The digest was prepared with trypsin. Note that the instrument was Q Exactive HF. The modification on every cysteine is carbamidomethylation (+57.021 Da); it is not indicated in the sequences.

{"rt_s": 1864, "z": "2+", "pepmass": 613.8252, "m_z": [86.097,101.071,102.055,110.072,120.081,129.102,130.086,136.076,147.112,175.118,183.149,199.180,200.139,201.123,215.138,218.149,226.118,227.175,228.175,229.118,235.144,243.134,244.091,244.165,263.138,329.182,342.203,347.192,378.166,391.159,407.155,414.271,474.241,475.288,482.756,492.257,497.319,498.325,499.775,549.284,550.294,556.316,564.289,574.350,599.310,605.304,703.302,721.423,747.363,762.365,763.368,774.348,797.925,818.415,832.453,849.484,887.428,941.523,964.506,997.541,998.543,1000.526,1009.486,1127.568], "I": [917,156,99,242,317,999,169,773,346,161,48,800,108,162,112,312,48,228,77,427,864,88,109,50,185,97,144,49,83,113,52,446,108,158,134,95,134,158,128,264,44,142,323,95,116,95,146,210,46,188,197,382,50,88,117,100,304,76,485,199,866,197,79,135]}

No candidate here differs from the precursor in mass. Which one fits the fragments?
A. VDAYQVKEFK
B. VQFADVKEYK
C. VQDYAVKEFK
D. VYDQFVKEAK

D; VYDQFVKEAK.

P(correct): 99%
Labelled peaks:
- y1-H2O+, 129.102
- a2+, 235.144
- imm. Y, 136.076
- y8+, 964.506
- y1+, 147.112
- y9++, 564.289
- imm. F, 120.081
- y2+, 218.149
- y6+, 721.423
- b2+, 263.138
- y1-NH3+, 130.086
- y2-NH3+, 201.123
- y4+, 475.288
- imm. Q, 101.071
- y9+, 1127.568
- y8++, 482.756
- y7-NH3+, 832.453
- DQF internal, 391.159
- y2-H2O+, 200.139
- y8-NH3++, 474.241
- y7+, 849.484
- imm. E, 102.055
- y3-H2O+, 329.182
- precursor-NH3++, 605.304
- y5+, 574.350
- b3+, 378.166
- b8+, 1009.486
- YDQ internal, 407.155
- y3+, 347.192